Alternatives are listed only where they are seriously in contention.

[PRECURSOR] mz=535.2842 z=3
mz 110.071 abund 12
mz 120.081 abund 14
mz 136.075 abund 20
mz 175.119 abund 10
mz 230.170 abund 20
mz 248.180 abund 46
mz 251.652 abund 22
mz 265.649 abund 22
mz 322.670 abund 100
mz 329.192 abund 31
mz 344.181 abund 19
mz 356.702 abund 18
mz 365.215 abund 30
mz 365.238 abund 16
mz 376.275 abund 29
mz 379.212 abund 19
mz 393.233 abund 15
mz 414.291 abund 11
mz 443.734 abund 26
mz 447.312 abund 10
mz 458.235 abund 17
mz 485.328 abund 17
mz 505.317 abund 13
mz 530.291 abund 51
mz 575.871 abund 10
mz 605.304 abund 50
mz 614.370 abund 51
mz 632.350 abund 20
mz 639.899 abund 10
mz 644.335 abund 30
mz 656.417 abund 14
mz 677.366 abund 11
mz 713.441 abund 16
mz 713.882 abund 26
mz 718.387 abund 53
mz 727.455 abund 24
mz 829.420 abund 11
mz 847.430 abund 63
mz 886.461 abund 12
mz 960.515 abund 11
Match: (tmt)-YHNIQ(deam)IFEGPR (confidence 0.99)
Modifications: a TMT 6/10/11-plex tag on the N-terminus and deamidation on Q5
Elemental formula: C71[13C]4H111N18[15N]O20
Theoretical neutral mass: 1602.8357 Da
Error: -3.1 ppm
Explained intensity: 60%
Residues whose order the peaks leave open: G9-P10
Labelled peaks:
b3++	322.67
y7	847.43
y6	718.39
b2	530.29
y5	605.30
y3	329.19
b3	644.34
b5++	443.73
b2++	265.65
immonium Y	136.08
tag ion	230.17
b4++	379.21
y4	458.24
a1	365.24
b1	393.23
immonium F	120.08
b5	886.46
immonium H	110.07
y8	960.52
y7-H2O	829.42
y1	175.12

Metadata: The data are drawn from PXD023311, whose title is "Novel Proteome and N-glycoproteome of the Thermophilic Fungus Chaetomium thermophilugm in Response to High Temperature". Sample origin: Thermochaetoides thermophila. Recorded for this sample: strain: CGMCC 3.17990; material: mycelium; medium: CCM medium; time: 3 days growth; temperature: 30, 50 and 55 °C mixed in one TMT set; fraction: 1. Proteins were subjected to digestion with trypsin. The spectra come from Q Exactive Plus, and fragmentation was by HCD.